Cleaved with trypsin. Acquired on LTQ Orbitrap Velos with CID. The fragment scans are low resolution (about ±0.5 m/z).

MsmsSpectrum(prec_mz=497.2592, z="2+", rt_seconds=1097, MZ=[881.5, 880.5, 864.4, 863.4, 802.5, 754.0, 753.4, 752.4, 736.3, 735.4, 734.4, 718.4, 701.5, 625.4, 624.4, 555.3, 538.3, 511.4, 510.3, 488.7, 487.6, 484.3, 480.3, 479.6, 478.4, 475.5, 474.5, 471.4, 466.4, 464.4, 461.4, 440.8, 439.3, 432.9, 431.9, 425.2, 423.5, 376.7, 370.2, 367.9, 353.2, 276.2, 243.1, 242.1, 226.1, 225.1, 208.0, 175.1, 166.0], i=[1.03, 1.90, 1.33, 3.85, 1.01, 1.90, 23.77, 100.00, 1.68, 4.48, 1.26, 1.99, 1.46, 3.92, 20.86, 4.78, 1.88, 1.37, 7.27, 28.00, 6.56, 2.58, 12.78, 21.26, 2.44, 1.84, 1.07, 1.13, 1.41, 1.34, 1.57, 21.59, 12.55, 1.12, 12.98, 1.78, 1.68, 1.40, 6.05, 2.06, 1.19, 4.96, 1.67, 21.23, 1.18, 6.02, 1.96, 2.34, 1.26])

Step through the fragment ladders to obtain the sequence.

A neutral mass of 992.504 Da follows from the precursor at m/z 497.2592 with charge 2+.

Here is the y series, read from the C-terminus and starting from water plus a proton (19.018):
y1 175.1: +156.1 = R
y2 276.2: +101.1 = T
y3 439.3: +163.1 = Y
y4 510.3: +71.0 = A
y5 624.4: +114.1 = N
y6 752.4: +128.0 = K/Q
Final y -> MH+: 241.1 = possibly K/Q + L/I (order not shown)

b series, read from the N-terminus, beginning at a proton (1.007):
b2 242.1: +241.1 = possibly K/Q + L/I (order not shown)
b3 370.2: +128.1 = K/Q
b4 484.3: +114.1 = N
b5 555.3: +71.0 = A
Last b ion to whole peptide (MH+, less water): 420.2 = residues left unassigned

From these steps alone: [gap 241.1](K/Q)NAYTR.

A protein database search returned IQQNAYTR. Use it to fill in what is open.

241.1: IQ, 241.143 by calculation
Calculated mass 992.504 Da; observed 992.504 Da.

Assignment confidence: 99%
Identified fragments: y1 = 175.1; b2-NH3 = 225.1; b2 = 242.1; y2 = 276.2; y6-H2O^2 = 367.9; b3 = 370.2; y7-H2O^2 = 431.9; y3 = 439.3; y7^2 = 440.8; b4 = 484.3; y4 = 510.3; y4+i = 511.4; b5 = 555.3; y5 = 624.4; y5+i = 625.4; y6-NH3 = 735.4; y6-NH3+i = 736.3; y6 = 752.4; y6+i = 753.4; y7-NH3 = 863.4; y7-NH3+i = 864.4